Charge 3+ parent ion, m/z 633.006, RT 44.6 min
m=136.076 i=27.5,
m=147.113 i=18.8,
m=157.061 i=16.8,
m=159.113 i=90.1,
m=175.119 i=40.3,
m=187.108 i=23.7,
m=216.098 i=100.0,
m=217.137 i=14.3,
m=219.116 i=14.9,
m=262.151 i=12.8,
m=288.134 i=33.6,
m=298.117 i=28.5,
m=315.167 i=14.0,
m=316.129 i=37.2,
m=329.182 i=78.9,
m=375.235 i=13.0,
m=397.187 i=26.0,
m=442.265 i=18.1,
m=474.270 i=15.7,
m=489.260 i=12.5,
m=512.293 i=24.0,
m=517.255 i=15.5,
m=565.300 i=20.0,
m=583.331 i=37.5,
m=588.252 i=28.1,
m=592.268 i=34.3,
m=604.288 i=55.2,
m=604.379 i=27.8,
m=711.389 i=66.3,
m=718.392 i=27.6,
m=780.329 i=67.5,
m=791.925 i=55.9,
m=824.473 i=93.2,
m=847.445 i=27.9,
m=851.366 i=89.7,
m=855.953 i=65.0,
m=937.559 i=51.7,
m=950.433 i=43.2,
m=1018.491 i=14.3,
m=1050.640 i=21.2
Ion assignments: {"159.113": "a2", "855.953": "y14 2+", "791.925": "y13 2+", "175.119": "y1", "847.445": "y14-NH3 2+", "718.392": "y12 2+", "187.108": "b2", "474.270": "y4", "315.167": "b3"}
Sequence: SVQFALRQNLHEIGER
ID confidence: fairly confident
PTMs: none
Formula: C82H133N27O25
Calculated monoisotopic mass: 1895.9966 Da
Share of listed intensity explained: 24%
Backbone bonds with an ion: 5 of 15
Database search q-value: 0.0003
From protein: Periphilin-1 (Pphln1, Q8K2H1)
Protein positions: 343-358
Order not shown by the fragments: S1-V2, A5-E12, I13-E15
Likely interfering peptide: TNLLLQAHLSR (2+, m/z 633.37): b2 216.098, y2 262.151, b3 329.182, y3 375.235, b4 442.265, y4 512.293, y5 583.331, y6 711.389, y7 824.473, y8 937.559, y9 1050.640

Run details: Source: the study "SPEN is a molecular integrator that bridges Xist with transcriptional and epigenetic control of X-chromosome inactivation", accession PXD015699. Sampled organism(s): Mus musculus. The sample: material: nuclear extract; extract: GFP-trap immunoprecipitate. The peptides result from digestion with trypsin. Instrument = Q Exactive HF-X; fragmentation = HCD.